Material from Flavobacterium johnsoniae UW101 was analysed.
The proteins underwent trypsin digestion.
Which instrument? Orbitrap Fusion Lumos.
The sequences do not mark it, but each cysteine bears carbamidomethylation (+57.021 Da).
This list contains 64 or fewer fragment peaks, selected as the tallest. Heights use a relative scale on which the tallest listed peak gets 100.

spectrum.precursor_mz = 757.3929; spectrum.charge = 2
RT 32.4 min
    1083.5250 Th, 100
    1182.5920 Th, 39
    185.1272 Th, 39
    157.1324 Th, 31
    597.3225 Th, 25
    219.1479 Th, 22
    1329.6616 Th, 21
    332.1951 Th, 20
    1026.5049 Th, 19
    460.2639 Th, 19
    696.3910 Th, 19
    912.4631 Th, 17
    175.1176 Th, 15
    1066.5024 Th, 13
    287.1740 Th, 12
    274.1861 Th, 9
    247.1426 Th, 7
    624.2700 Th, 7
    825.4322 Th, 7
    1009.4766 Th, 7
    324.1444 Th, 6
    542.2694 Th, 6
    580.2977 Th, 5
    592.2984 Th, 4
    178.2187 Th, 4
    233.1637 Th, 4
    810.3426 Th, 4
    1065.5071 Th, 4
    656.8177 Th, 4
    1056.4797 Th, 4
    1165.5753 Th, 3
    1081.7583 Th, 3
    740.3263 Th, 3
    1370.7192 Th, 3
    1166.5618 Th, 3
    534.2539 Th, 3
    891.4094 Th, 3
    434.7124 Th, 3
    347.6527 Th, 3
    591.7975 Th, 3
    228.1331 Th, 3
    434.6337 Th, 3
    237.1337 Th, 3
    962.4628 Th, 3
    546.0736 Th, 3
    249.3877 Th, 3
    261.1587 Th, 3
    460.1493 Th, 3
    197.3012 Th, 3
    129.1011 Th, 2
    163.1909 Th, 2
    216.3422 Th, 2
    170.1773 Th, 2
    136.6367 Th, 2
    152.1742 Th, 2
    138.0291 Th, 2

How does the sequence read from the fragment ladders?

Neutral mass 1512.771 Da (precursor m/z 757.3929, 2+).

y series, read from the C-terminus, beginning at water plus a proton (19.018):
y1 175.1176: +156.0998 = R
y2 274.1861: +99.0685 = V
y3 460.2639: +186.0778 = W
y4 597.3225: +137.0586 = H
y5 696.3910: +99.0685 = V
y6 825.4322: +129.0412 = E
y7 912.4631: +87.0309 = S
y8 1026.5049: +114.0418 = N
y9 1083.5250: +57.0201 = G
y10 1182.5920: +99.0670 = V
y11 1329.6616: +147.0696 = F
From: last y ion; to: whole peptide (MH+); difference: 184.12 = perhaps A + L/I (order unknown)

Here is the b series, read from the N-terminus and starting from a proton (1.007):
b2 185.1272: +184.1199 = perhaps A + L/I (order unknown)
b3 332.1951: +147.0679 = F

Reading, N- to C-terminus: [gap 184.1199]FVGNSEVHWVR (unresolved stretches are given as masses).

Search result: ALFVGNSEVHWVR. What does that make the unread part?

184.1199 Da is AL, whose residues add up to 184.121.
Total: 1512.784 Da calculated, 1512.771 Da from the precursor.

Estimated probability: 0.99
Assignments: 175.1176 -> y1 +R; 274.1861 -> y2 +V; 460.2639 -> y3 +W; 597.3225 -> y4 +H; 696.3910 -> y5 +V; 825.4322 -> y6 +E; 912.4631 -> y7 +S; 1026.5049 -> y8 +N; 1083.5250 -> y9 +G; 542.2694 -> y9++; 1182.5920 -> y10 +V; 591.7975 -> y10++; 1329.6616 -> y11 +F; 185.1272 -> b2 +AL; 332.1951 -> b3 +F; 580.2977 -> y4-NH3; 1009.4766 -> y8-NH3; 1065.5071 -> y9-H2O; 1066.5024 -> y9-NH3; 1165.5753 -> y10-NH3; 656.8177 -> y11-NH3++; 157.1324 -> a2; 219.1479 -> int. FV-CO; 233.1637 -> int. LF-CO; 237.1337 -> int. VH; 247.1426 -> int. FV; 261.1587 -> int. LF; 324.1444 -> int. HW